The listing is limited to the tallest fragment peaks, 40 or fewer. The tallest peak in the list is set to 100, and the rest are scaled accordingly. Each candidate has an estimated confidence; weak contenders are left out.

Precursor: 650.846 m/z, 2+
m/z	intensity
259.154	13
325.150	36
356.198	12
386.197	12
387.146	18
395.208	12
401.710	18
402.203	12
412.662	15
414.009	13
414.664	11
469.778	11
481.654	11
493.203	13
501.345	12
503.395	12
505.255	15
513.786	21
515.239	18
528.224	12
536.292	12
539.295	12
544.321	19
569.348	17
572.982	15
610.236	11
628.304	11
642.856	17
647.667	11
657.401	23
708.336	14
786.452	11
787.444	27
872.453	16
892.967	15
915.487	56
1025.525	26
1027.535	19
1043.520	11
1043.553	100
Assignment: (+57.02)-SIQEELQQLR
Assignment confidence: 0.70
Alternative assignments: -
Precursor neutral mass: 1299.677 Da
Peak identities:
259.154	13	?
325.150	36	?
356.198	12	?
386.197	12	b3
387.146	18	?
395.208	12	?
401.710	18	?
402.203	12	?
412.662	15	?
414.009	13	?
414.664	11	?
469.778	11	?
481.654	11	?
493.203	13	?
501.345	12	?
503.395	12	?
505.255	15	?
513.786	21	?
515.239	18	b4
528.224	12	?
536.292	12	?
539.295	12	?
544.321	19	y4
569.348	17	?
572.982	15	?
610.236	11	?
628.304	11	?
642.856	17	?
647.667	11	?
657.401	23	y5
708.336	14	?
786.452	11	y6
787.444	27	?
872.453	16	?
892.967	15	?
915.487	56	y7
1025.525	26	y8-H2O
1027.535	19	?
1043.520	11	?
1043.553	100	y8

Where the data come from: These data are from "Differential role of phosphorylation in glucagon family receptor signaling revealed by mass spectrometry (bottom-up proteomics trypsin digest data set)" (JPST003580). The specimen is from Homo sapiens. Recorded for this sample: strain: FreeStyle 293-F; material: cells; treatment: biotinylated GCGR agonist; dose: 1 µM; time: 10 min. Protease used: trypsin.